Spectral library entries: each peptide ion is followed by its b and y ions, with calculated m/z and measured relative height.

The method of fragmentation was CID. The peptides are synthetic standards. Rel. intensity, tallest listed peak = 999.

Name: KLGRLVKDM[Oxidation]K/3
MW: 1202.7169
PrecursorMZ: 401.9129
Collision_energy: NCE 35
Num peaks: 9
294.148 447 y2
375.215 579 y6²⁺
453.266 13 y7²⁺
455.795 421 b8²⁺
481.776 237 y8²⁺
529.313 394 b9²⁺
537.270 39 y4
538.318 999 y9²⁺
667.461 26 b6

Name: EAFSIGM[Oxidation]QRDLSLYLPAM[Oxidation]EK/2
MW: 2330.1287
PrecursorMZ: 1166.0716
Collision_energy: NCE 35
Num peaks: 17
423.191 42 y3
591.281 666 y5
704.365 208 y6
867.428 166 y7
892.440 42 y15²⁺
980.512 83 y8
992.498 42 y17²⁺
1066.032 42 y18²⁺
1067.544 83 y9
1093.019 250 b19²⁺
1151.515 125 b10
1180.628 125 y10
1264.599 83 b11
1351.631 83 b12
1464.715 208 b13
1627.778 291 b14
1740.863 999 b15

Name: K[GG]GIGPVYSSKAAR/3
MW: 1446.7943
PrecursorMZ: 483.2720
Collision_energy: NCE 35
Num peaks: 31
175.119 20 y1
223.148 10 y4²⁺
246.156 20 y2
266.664 30 y5²⁺
284.166 30 b5²⁺
300.167 80 b2
310.180 110 y6²⁺
317.193 130 y3
391.711 180 y7²⁺
413.251 260 b3
415.232 20 b7²⁺
441.246 20 y8²⁺
445.288 999 y4
458.748 120 b8²⁺
470.272 70 b4
489.772 100 y9²⁺
518.283 669 y10²⁺
532.320 130 y5
566.311 40 b10²⁺
567.325 20 b5
574.825 360 y11²⁺
601.830 20 b11²⁺
603.336 310 y12²⁺
619.352 200 y6
637.349 20 b12²⁺
666.393 190 b6
782.416 120 y7
829.457 40 b7
881.484 10 y8
916.489 20 b8
1003.521 10 b9

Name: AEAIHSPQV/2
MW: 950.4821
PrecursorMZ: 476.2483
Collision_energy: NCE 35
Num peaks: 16
201.087 140 b2
272.124 40 b3
343.198 30 y3
353.680 40 b7²⁺
376.208 60 y7²⁺
385.208 30 b4
417.709 999 b8²⁺
430.230 60 y4
440.730 20 y8²⁺
522.267 60 b5
567.289 60 y5
609.299 30 b6
680.373 40 y6
706.352 20 b7
751.410 200 y7
834.410 160 b8

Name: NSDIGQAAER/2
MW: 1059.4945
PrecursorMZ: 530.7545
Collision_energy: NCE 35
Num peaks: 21
175.119 70 y1
202.082 150 b2
287.651 10 y5²⁺
304.162 150 y2
316.162 20 y6²⁺
317.109 360 b3
372.704 10 y7²⁺
375.199 140 y3
430.193 440 b4
446.236 200 y4
473.733 110 y9²⁺
487.215 60 b5
574.294 120 y5
615.273 80 b6
631.316 999 y6
686.310 70 b7
744.400 260 y7
757.348 90 b8
859.427 200 y8
886.390 80 b9
946.459 10 y9

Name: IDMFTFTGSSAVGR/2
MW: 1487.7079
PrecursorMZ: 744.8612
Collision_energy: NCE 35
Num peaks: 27
229.118 32 b2
232.140 129 y2
331.209 161 y3
360.159 129 b3
402.246 161 y4
441.227 32 y9²⁺
489.278 322 y5
507.227 161 b4
565.285 322 y11²⁺
576.310 322 y6
608.275 322 b5
630.806 258 y12²⁺
633.331 870 y7
688.319 258 y13²⁺
734.379 838 y8
755.343 129 b6
856.391 161 b7
881.448 838 y9
913.412 129 b8
982.495 999 y10
1000.444 129 b9
1087.476 97 b10
1129.564 290 y11
1158.514 97 b11
1257.582 226 b12
1260.604 64 y12
1314.604 129 b13